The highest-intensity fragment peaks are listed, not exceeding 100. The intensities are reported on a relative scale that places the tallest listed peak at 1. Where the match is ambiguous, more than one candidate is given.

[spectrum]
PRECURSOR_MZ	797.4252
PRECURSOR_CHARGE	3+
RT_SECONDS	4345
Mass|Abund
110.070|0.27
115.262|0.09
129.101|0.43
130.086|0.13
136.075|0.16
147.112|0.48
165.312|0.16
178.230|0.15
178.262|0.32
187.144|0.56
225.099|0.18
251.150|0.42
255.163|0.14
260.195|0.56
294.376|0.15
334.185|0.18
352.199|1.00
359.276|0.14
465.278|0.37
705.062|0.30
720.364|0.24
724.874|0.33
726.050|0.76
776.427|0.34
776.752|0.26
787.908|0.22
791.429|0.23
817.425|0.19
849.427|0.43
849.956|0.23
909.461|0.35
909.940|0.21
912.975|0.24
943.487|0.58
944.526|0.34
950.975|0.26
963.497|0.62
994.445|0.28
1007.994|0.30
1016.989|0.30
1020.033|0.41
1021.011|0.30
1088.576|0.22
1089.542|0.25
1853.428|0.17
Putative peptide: TIHLTKPTKEEM[+15.9949]DNYTLVLK - fairly high, 90%
Calculated monoisotopic mass: 2389.2563 Da; Explained intensity: 53%; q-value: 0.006; Residues the ladder does not order: T1-I2, K6-V18
Peak labels: immonium H = 110.070, y1-H2O = 129.101, y1-NH3 = 130.086, immonium Y = 136.075, y1 = 147.112, a2 = 187.144, int. IH = 251.150, y2 = 260.195, b3-H2O = 334.185, b3 = 352.199, b4 = 465.278, y18 3+ = 726.050, p-H2O 3+ = 791.429, y15 2+ = 912.975, b16-H2O 2+ = 950.975, y16 2+ = 963.497, b17-NH3 2+ = 1007.994, y17 2+ = 1020.033, y18 2+ = 1088.576

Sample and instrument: The sample: organism: Saccharomyces cerevisiae. Proteolytic enzyme: trypsin. Fragmentation mode: HCD.